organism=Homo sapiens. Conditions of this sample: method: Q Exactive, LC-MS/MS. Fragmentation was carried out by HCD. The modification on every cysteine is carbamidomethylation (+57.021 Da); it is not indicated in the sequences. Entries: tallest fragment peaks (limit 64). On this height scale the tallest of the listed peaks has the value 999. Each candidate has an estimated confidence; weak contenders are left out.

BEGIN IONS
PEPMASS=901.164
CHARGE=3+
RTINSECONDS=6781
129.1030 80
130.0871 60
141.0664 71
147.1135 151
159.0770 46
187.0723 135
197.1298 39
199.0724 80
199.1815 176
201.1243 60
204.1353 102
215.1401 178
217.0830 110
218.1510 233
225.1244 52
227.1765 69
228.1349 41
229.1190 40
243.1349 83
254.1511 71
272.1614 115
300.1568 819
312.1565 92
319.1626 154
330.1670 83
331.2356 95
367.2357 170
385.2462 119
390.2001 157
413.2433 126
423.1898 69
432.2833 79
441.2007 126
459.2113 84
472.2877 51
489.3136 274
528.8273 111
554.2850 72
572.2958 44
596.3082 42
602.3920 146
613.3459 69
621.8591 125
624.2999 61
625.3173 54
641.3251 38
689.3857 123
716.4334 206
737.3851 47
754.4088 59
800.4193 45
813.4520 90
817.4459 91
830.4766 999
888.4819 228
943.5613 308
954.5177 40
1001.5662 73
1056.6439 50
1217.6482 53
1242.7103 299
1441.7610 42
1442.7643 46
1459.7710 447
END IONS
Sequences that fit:
- QTLTIVDTGIGMTKADLINNLGTIAK - 90%
Elemental formula: C117H205N31O39S | Explained intensity: 65% | Protein match: Heat shock protein HSP 90-alpha A2 (HSP90AA2P, Q14568) | Species: Homo sapiens
Labelled peaks: y1 147.1135; y2 218.1510; y3 331.2356; y4 432.2833; y6 602.3920; y7 716.4334; y8 830.4766; y9 943.5613; y9^2 472.2877; y10 1056.6439; y10^2 528.8273; y12 1242.7103; y12^2 621.8591; y1-H2O 129.1030; y1-NH3 130.0871; y2-NH3 201.1243; y8-NH3 813.4520; y12-NH3^2 613.3459; b7-NH3 754.4088; b14-NH3 1442.7643; int(TG-H2O) 141.0664; int(TG) 159.0770; int(AD) 187.0723; int(TL-H2O) 197.1298; int(DT-H2O) 199.0724; int(LI-CO) 199.1815; int(TL) 215.1401; int(DT) 217.0830; int(LI) 227.1765; int(IN) 228.1349; int(DL) 229.1190; int(TGI-H2O) 254.1511; int(TGI) 272.1614; int(ADL) 300.1568; int(LGTI) 385.2462; int(ADLI) 413.2433